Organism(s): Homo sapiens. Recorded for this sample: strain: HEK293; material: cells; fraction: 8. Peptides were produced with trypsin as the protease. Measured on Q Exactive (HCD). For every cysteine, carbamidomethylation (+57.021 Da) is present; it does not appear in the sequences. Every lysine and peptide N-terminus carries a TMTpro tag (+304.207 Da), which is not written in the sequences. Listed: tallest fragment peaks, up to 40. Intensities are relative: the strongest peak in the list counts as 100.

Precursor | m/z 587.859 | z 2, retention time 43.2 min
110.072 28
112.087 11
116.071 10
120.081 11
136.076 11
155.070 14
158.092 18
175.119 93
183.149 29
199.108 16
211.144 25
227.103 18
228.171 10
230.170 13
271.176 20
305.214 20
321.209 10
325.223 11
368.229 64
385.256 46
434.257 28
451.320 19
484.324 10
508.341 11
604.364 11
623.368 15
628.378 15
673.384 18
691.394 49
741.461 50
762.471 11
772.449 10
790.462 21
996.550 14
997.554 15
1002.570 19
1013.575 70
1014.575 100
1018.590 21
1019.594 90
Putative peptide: ELGSVPLR (confidence 0.99)
Molecular formula: C46[13C]7H92N12[15N]2O15
Explained intensity: 51%
Cleavages seen: 6 of 7
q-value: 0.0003
Taxon: Homo sapiens
Neutral mass: 1173.703 Da
Peak identities: 175.12 y1, 368.23 y3-17, 741.46 y7, 691.39 b4, 385.26 y3, 183.15 internal PL-28, 434.26 b1, 211.14 internal PL, 790.46 b5, 271.18 y2-17, 305.21 tag ion, 673.38 b4-18, 158.09 y1-17, 628.38 y6, 112.09 immonium R-17, 762.47 a5, 604.36 b3, 484.32 y4, 772.45 b5-18